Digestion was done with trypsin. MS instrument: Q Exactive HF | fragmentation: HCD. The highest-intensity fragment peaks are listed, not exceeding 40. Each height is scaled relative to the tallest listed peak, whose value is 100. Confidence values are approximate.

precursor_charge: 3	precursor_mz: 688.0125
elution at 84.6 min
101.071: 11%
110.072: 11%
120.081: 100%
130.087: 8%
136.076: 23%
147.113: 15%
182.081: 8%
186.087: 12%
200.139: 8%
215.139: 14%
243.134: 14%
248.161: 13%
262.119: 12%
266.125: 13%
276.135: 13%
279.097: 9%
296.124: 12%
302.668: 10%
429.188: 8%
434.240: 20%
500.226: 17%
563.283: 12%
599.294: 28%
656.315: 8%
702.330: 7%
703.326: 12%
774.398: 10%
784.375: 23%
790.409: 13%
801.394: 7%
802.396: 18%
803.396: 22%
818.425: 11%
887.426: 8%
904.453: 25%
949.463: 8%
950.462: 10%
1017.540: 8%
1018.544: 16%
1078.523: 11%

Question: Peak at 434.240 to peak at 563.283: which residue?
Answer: Observed difference: 129.043. Matching residue: glutamate (E). Residue mass: 129.043.

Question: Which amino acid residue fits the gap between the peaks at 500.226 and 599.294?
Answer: The spacing comes out at 99.068. That corresponds to valine (V), residue mass 99.068.

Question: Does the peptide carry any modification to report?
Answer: None to report.

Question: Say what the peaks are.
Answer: 101.071 a2 | 110.072 imm. H | 120.081 imm. F | 130.087 y1-NH3 | 136.076 imm. Y | 147.113 y1 | 186.087 internal-GQ | 215.139 internal-LE-CO | 243.134 internal-LE | 248.161 y2 | 262.119 internal-FN | 266.125 b3 | 276.135 internal-QF | 429.188 b4 | 434.240 y3 | 500.226 b5 | 563.283 y4 | 599.294 b6 | 656.315 b7 | 784.375 b8 | 790.409 y6 | 887.426 y7-NH3 | 904.453 y7 | 1017.540 y8

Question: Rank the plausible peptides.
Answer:
1. AGHYAVGQFNINNLEWTK | 99%

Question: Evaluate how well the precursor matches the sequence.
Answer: +4.3 ppm, based on a calculated m/z of 688.0096.